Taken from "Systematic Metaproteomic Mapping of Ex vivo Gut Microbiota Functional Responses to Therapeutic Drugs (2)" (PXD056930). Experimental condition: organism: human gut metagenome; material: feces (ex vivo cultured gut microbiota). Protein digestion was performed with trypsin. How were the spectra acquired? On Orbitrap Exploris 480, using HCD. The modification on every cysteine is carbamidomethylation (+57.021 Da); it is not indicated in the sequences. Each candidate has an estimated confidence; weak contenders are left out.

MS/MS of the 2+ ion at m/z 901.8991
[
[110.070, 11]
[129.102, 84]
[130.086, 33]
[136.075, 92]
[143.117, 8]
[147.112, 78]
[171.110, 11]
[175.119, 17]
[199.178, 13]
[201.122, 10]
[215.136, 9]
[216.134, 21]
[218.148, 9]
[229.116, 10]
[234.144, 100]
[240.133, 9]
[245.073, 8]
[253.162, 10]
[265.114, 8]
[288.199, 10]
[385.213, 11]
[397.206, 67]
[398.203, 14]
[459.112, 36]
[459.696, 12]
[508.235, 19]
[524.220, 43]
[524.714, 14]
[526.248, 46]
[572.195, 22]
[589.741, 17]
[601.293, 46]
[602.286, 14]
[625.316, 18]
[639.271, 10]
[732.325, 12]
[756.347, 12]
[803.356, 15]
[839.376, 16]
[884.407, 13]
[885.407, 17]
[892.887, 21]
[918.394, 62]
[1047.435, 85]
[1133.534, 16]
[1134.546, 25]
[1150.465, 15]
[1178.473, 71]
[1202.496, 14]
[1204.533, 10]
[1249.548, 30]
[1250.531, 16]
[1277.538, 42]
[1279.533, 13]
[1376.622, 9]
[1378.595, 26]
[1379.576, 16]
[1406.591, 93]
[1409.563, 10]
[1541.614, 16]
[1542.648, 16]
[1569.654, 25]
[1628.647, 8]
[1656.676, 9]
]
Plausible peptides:
* IRDTDMAEEMVN(+0.98)YSK: fairly confident
Modifications: deamidation on N12 | Theoretical neutral mass: 1801.7863 Da | Error: -1.4 ppm | Bond coverage: 7 of 14 | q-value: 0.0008 | Measured neutral mass: 1801.784 Da | Residues whose order the peaks leave open: I1-D3, T4-D5, E8-N12
Fragment ions:
mz,ion
129.10,y1-H2O
130.09,y1-NH3
136.08,imm. Y
147.11,y1
216.13,y2-H2O
234.14,y2
253.16,b2-NH3
385.21,b3
397.21,y3
601.29,b5
732.33,b6
803.36,b7
892.89,prec-H2O²⁺
1202.50,y10
1378.60,a12
1406.59,b12
1569.65,b13
1656.68,b14